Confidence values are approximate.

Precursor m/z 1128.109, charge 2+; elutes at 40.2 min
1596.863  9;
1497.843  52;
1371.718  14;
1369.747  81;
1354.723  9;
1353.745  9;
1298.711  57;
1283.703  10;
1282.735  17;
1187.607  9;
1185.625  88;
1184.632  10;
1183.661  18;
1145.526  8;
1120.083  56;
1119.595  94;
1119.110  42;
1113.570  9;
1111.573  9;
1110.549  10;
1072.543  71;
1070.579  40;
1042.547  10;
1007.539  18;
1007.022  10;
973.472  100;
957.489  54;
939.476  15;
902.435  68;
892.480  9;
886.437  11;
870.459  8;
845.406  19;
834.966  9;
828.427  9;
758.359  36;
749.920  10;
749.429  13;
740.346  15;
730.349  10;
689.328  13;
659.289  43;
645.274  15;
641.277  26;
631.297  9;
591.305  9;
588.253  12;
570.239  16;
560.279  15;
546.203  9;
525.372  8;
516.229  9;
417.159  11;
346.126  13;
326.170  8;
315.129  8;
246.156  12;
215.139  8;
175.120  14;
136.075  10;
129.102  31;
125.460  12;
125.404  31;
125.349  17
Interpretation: EITEDAVKAILVAGGVEANEAR
Posterior probability: 99%
Mods: none; Elemental formula: C96H163N27O35; Calculated monoisotopic mass: 2254.1805 Da; Cleavages seen: 14 of 21; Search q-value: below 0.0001; Protein match: Large ribosomal subunit protein P1 (P1, Q6M0L2); Species: Methanococcus maripaludis
Annotated peaks: 175.12 [y1], 215.14 [a2], 246.16 [y2], 315.13 [internal-EAN], 326.17 [b3-H2O], 346.13 [internal-TED], 417.16 [internal-TEDA], 560.28 [y5], 570.24 [b5-H2O], 588.25 [b5], 631.30 [a6], 641.28 [b6-H2O], 659.29 [b6], 689.33 [y6], 740.35 [b7-H2O], 749.43 [y15^2], 758.36 [b7], 845.41 [y8], 902.44 [y9], 939.48 [b9-H2O], 957.49 [b9], 973.47 [y10], 1070.58 [b10], 1072.54 [y11], 1119.60 [precursor-NH3^2], 1183.66 [b11], 1185.63 [y12], 1282.74 [b12], 1298.71 [y13], 1369.75 [y14], 1497.84 [y15]

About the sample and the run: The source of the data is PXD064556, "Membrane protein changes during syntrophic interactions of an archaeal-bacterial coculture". The study's record names Nitratidesulfovibrio vulgaris str. Hildenborough and Methanococcus maripaludis S2. The sample: treatment: monoculture; material: whole cells; medium: CCMA medium, anaerobic, 37 °C; time: stationary phase. The protease used was trypsin. MS instrument: Orbitrap Exploris 480 | fragmentation: HCD.